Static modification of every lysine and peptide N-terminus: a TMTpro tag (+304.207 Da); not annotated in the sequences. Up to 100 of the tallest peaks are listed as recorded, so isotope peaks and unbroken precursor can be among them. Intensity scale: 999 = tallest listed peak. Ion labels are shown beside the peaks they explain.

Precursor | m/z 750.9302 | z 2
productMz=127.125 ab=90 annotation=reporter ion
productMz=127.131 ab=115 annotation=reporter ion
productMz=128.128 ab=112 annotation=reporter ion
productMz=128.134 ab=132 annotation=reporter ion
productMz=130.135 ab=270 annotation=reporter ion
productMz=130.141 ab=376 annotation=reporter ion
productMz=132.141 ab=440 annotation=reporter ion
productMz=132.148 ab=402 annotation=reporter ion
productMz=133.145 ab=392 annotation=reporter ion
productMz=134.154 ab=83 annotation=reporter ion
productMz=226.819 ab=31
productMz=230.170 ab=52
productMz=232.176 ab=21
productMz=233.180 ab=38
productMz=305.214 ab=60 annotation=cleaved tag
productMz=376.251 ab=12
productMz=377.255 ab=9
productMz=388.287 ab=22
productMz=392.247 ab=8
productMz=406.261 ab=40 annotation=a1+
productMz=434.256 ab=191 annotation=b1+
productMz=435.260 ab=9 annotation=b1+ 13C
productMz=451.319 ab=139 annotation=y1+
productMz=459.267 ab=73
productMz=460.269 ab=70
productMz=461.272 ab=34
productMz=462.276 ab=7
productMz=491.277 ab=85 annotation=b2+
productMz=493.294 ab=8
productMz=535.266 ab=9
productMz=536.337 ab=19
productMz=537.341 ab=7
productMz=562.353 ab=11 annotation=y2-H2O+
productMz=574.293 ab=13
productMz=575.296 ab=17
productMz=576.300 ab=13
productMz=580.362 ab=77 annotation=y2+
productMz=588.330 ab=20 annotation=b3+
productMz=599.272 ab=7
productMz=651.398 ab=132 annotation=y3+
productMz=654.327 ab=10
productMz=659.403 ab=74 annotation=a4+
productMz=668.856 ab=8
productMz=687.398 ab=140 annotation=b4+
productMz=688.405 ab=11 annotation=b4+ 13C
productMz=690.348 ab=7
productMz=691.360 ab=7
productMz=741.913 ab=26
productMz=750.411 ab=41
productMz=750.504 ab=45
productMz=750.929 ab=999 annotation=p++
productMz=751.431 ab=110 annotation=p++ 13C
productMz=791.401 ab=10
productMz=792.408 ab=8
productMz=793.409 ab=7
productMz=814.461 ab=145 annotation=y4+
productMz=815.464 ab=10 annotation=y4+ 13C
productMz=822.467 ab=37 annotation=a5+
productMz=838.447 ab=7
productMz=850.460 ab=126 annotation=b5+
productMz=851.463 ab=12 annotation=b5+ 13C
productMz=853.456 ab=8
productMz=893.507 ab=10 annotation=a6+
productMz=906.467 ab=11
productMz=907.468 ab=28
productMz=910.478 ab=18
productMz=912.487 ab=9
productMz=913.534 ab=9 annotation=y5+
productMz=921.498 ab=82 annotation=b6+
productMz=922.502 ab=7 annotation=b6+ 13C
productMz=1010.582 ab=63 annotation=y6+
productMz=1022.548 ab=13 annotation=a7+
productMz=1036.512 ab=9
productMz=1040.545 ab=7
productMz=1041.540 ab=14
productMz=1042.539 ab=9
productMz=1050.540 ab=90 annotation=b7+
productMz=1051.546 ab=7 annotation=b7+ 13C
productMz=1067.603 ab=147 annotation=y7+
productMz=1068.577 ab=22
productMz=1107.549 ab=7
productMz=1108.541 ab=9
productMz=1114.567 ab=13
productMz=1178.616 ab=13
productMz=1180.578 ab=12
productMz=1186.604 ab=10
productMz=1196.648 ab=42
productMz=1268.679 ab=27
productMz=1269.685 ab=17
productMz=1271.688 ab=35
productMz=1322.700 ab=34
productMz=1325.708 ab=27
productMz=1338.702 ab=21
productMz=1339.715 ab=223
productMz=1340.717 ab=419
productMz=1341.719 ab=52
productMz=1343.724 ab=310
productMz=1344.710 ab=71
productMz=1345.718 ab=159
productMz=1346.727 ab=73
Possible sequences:
* EGPVYAEK - 0.99
PTMs: only the fixed ones; Chemical formula: C56[13C]14H111N11[15N]4O20; Monoisotopic mass: 1499.8481 Da; Mass error: -1.5 ppm; Backbone bonds with an ion: 7 of 7; Source protein: Phytoene dehydrogenase (Bd1724, Q6MMB2); Protein positions: 392-399; Taxon: Bdellovibrio bacteriovorus; Measured neutral mass: 1499.846 Da; Order not fixed by the main ion series: none

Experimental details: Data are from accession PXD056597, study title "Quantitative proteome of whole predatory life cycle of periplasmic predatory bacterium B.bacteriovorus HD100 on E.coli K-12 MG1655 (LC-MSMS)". Sample origin: Bdellovibrio bacteriovorus HD100. Sample details: strain: HD100 and K-12 MG1655; material: cell pellet; genotype: wild type; medium: Ca/HEPES buffer. The proteins had been digested by trypsin. The mass spectrometer was Orbitrap Fusion Lumos.